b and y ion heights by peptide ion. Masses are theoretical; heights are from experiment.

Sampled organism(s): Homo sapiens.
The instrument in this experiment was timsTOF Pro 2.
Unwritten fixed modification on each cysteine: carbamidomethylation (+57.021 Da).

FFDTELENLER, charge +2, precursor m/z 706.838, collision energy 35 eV
<peaks>
295.14=29 (b2)
304.16=39 (y2)
410.17=30 (b3)
417.25=31 (y3)
511.22=76 (b4)
531.29=37 (y4)
640.26=38 (b5)
660.33=100 (y5)
773.42=35 (y6)
902.46=58 (y7)
1003.51=70 (y8)
1118.53=40 (y9)
1265.60=43 (y10)
</peaks>

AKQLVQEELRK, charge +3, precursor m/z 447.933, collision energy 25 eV
<peaks>
303.21=58 (y2)
328.20=16 (b3)
441.28=27 (b4)
451.26=57 (y7^2+)
507.80=36 (y8^2+)
545.34=100 (y4)
571.83=67 (y9^2+)
674.38=41 (y5)
797.45=14 (b7)
802.44=47 (y6)
901.51=42 (y7)
1142.65=78 (y9)
</peaks>

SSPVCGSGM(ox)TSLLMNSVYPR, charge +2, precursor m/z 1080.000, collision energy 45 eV
<peaks>
272.17=15 (y2)
371.19=36 (b4)
435.24=100 (y3)
531.22=40 (b5)
534.30=35 (y4)
621.34=29 (y5)
675.28=31 (b7)
735.38=50 (y6)
866.42=49 (y7)
979.50=41 (y8)
1092.59=51 (y9)
1179.62=52 (y10)
1180.50=14 (b12)
1293.58=12 (b13)
1427.70=24 (y12)
1484.72=29 (y13)
1538.66=12 (b15)
1625.70=14 (b16)
1628.78=24 (y15)
</peaks>

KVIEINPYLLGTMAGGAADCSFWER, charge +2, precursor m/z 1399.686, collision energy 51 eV
<peaks>
490.24=98 (y3)
583.38=26 (b5)
697.42=62 (b6)
884.37=26 (y6)
999.40=57 (y7)
1183.71=100 (b10)
</peaks>

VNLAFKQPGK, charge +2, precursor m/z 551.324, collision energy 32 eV
<peaks>
301.19=40 (y3)
327.20=54 (b3)
398.24=86 (b4)
429.25=30 (y4)
557.34=14 (y5)
704.41=100 (y6)
775.45=17 (y7)
801.46=14 (b7)
</peaks>

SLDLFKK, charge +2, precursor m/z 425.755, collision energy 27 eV
<peaks>
275.21=6 (y2)
316.15=88 (b3)
422.28=42 (y3)
535.36=61 (y4)
576.30=33 (b5)
650.39=100 (y5)
763.47=24 (y6)
</peaks>

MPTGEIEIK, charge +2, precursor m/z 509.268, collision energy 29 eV
<peaks>
260.20=40 (y2)
389.24=35 (y3)
629.30=31 (b6)
631.37=37 (y5)
688.39=100 (y6)
758.34=35 (b7)
789.44=44 (y7)
886.49=38 (y8)
</peaks>

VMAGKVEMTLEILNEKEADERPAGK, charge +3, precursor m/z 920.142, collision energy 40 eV
<peaks>
487.27=100 (b5)
530.78=65 (b10^2+)
550.79=38 (y10^2+)
586.34=17 (b6)
657.37=59 (y6)
715.38=41 (b7)
1051.53=40 (b19^2+)
1060.55=52 (b10)
1087.04=38 (y19^2+)
1136.58=95 (y20^2+)
1200.63=16 (y21^2+)
1264.65=46 (y23^2+)
1343.66=17 (y12)
1415.76=33 (b13)
</peaks>

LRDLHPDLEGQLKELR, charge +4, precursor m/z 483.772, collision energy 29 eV
<peaks>
270.19=48 (b2)
288.20=28 (y2)
329.72=47 (y5^2+)
366.71=6 (b6^2+)
385.22=36 (b3)
417.25=87 (y3)
422.26=29 (y7^2+)
424.22=29 (b7^2+)
480.77=41 (b8^2+)
498.30=34 (b4)
545.29=43 (b9^2+)
545.34=80 (y4)
573.80=6 (b10^2+)
635.36=100 (b5)
637.83=25 (b11^2+)
658.42=56 (y5)
843.50=33 (y7)
847.44=15 (b7)
972.55=31 (y8)
1085.63=36 (y9)
1200.66=6 (y10)
</peaks>

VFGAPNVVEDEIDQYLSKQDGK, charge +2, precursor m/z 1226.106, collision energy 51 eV
<peaks>
375.20=74 (b4)
662.35=100 (y6)
775.43=47 (y7)
784.44=23 (b8)
1066.55=49 (y9)
1385.66=83 (b13)
1667.78=43 (y14)
</peaks>

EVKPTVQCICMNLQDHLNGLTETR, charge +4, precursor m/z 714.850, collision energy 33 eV
<peaks>
654.38=56 (b6)
676.36=88 (y6)
790.41=75 (y7)
821.40=17 (y14^2+)
901.42=42 (y15^2+)
957.96=100 (y16^2+)
1155.58=61 (y10)
1510.76=86 (y13)
</peaks>

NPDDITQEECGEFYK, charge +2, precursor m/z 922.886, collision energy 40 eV
<peaks>
212.10=5 (b2)
310.18=40 (y2)
327.13=17 (b3)
442.16=100 (b4)
457.24=48 (y3)
555.24=62 (b5)
586.29=18 (y4)
643.31=48 (y5)
656.29=20 (b6)
784.35=15 (b7)
913.39=13 (b8)
1042.43=6 (b9)
1189.48=2 (y9)
</peaks>

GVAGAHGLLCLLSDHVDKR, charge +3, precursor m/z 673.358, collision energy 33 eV
<peaks>
285.16=32 (b4)
303.21=99 (y2)
327.69=54 (y5^2+)
356.19=8 (b5)
388.72=35 (b9^2+)
418.24=44 (y3)
428.72=57 (y7^2+)
468.74=55 (b10^2+)
485.26=20 (y8^2+)
493.25=8 (b6)
517.31=49 (y4)
525.28=88 (b11^2+)
541.80=46 (y9^2+)
550.27=9 (b7)
621.82=38 (y10^2+)
654.37=71 (y5)
663.36=65 (b8)
678.36=93 (y11^2+)
751.38=17 (b15^2+)
763.41=100 (y13^2+)
769.40=18 (y6)
776.44=44 (b9)
831.94=33 (y14^2+)
856.43=77 (y7)
858.43=44 (b17^2+)
867.46=48 (y15^2+)
895.97=46 (y16^2+)
931.49=9 (y17^2+)
936.47=59 (b10)
969.51=32 (y8)
1049.56=30 (b11)
1082.60=37 (y9)
1162.64=53 (b12)
1242.63=38 (y10)
1249.67=37 (b13)
1355.71=8 (y11)
1364.70=9 (b14)
1525.82=18 (y13)
</peaks>

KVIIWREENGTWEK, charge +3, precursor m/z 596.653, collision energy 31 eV
<peaks>
276.16=53 (y2)
454.34=85 (b4)
462.23=100 (y3)
563.28=85 (y4)
613.34=71 (b10^2+)
620.30=17 (y5)
640.42=62 (b5)
667.81=44 (y10^2+)
724.35=68 (y11^2+)
734.35=17 (y6)
780.89=53 (y12^2+)
830.43=95 (y13^2+)
992.43=35 (y8)
1334.61=17 (y10)
</peaks>